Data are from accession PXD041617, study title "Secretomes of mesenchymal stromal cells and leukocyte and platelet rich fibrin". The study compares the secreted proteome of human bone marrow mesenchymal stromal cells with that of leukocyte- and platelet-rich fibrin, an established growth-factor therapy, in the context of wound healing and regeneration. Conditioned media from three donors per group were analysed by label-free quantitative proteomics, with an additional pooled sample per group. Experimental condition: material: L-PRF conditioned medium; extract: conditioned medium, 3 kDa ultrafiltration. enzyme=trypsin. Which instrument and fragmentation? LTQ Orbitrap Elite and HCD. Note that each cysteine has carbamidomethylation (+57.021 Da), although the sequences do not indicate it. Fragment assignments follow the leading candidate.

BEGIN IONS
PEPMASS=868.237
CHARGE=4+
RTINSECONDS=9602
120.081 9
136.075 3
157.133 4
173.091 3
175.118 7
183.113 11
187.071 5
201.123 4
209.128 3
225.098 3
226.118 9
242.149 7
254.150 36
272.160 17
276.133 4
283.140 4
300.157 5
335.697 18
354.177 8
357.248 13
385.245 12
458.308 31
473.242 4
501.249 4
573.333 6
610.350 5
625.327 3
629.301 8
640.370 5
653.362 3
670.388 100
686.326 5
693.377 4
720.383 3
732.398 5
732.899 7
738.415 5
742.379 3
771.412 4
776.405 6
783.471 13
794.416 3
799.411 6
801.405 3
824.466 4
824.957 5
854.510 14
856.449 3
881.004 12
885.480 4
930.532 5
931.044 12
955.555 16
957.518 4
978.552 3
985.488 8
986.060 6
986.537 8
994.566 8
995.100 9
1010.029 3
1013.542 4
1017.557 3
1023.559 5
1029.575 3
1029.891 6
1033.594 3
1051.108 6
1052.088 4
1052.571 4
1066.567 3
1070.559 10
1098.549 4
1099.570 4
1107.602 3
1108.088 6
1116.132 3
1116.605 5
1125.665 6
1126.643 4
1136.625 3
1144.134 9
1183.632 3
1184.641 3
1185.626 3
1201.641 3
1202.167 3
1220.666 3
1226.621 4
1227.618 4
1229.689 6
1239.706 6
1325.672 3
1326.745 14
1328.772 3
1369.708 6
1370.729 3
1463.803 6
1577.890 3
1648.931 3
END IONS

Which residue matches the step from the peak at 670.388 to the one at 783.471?
Peak-to-peak difference 113.083; matches leucine or isoleucine (L/I), residue mass 113.084.

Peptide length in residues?
The peptide has 34 residues.

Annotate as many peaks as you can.
175.118: y1 +R, 458.308: y4 +GLL, 573.333: y5 +D, 670.388: y6 +P, 335.697: y6²⁺, 783.471: y7 +L, 854.510: y8 +A, 955.555: y9 +T, 1125.665: y11 +GL, 1239.706: y12 +N, 1326.745: y13 +S, 1463.803: y14 +H, 732.398: y14²⁺, 824.466: y16²⁺ +AL, 881.004: y17²⁺ +L, 930.532: y18²⁺ +V, 994.566: y19²⁺ +Q, 1051.108: y20²⁺ +L, 1144.134: y22²⁺ +GE, 201.123: b2 +LS, 272.160: b3 +A, 385.245: b4 +L, 610.350: b6 +PQ, 738.415: b8 +GA, 885.480: b9 +F, 1013.542: b10 +Q, 1070.559: b11 +G, 1183.632: b12 +L, 1369.708: b14 +GE, 1201.641: b24²⁺, 653.362: y6-NH3, 986.060: y19-NH3²⁺, 1220.666: y24-NH3²⁺, 183.113: b2-H2O, 254.150: b3-H2O, 1107.602: b22-NH3²⁺, 357.248: a4, 173.091: internal TA, 187.071: internal GE, 225.098: internal HS, 226.118: internal PQ, 242.149: internal LQ, 276.133: internal FQ, 283.140: internal PQG, 300.157: internal LGE, 354.177: internal PQGA, 501.249: internal PQGAF, 629.301: internal PQGAFQ, 120.081: immonium F, 732.899: y14²⁺ iso1, 1184.641: b12 iso1

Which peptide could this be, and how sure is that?
LSALPQGAFQGLGELQVLALHSNGLTALPDGLLR (very strong, 99%)

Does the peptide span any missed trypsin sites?
The peptide contains none.

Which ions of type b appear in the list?
b2, b3, b4, b6, b8, b9, b10, b11, b12, b14 and b24.

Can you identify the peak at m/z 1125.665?
m/z 1125.665 is assigned as y11, that is, the last 11 residues (GLTALPDGLLR), charge 1+.